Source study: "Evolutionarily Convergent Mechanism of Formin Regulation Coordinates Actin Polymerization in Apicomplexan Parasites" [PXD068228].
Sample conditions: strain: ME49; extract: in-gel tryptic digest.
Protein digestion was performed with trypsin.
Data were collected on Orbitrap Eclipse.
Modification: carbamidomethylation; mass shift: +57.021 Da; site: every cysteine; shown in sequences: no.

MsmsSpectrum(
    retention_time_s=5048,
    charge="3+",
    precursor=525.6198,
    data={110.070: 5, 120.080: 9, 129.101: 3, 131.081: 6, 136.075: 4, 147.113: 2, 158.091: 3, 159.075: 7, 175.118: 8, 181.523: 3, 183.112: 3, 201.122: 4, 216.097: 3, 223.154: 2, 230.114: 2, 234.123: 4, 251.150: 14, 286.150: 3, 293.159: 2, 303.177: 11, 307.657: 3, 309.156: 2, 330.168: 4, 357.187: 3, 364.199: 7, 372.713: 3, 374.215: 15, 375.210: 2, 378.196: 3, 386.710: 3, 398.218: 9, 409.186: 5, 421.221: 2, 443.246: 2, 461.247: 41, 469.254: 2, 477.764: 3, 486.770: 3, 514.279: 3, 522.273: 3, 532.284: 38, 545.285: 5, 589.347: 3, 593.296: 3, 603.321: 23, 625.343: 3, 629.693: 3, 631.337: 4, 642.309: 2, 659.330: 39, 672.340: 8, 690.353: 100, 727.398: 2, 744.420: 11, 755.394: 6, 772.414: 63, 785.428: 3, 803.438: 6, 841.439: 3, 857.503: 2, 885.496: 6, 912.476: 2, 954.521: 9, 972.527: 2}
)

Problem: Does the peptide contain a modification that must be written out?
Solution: No.

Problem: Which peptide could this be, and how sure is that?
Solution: {"LHFFNLLSAASAGAR": "99%"}

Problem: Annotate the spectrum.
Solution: 110.07: H immonium, 120.08: F immonium, 131.08: int(SA-CO), 158.09: y1-NH3, 159.08: int(SA), 175.12: y1, 183.11: int(LS-H2O), 201.12: int(LS), 216.10: int(SAG), 223.15: a2, 230.11: int(SAA), 251.15: b2, 286.15: y3-NH3, 293.16: y7-H2O 2+, 303.18: y3, 330.17: b5 2+, 357.19: y4-NH3, 374.22: y4, 378.20: b6-NH3 2+, 386.71: b6 2+, 398.22: b3, 409.19: int(FFN), 461.25: y5, 477.76: b8-H2O 2+, 486.77: b8 2+, 514.28: y6-H2O, 522.27: int(FFNL), 532.28: y6, 545.29: b4, 603.32: y7, 631.34: a5, 642.31: b5-NH3, 659.33: b5, 672.34: y8-H2O, 690.35: y8, 744.42: a6, 755.39: b6-NH3, 772.41: b6, 785.43: y9-H2O, 803.44: y9, 857.50: a7, 885.50: b7, 954.52: b8-H2O, 972.53: b8

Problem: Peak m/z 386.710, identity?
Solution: It is b6 2+ at m/z 386.710: the first 6 residues (LHFFNL), charge 2+.

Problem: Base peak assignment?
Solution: At m/z 690.353 the ion is y8, which denotes the last 8 residues (SAASAGAR), charge 1+.

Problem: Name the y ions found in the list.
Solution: y1, y3, y4, y5, y6, y7, y8 and y9.

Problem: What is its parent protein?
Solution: Actin-like protein ALP3b (ALP3B, S8G0J3), residues 483 to 497.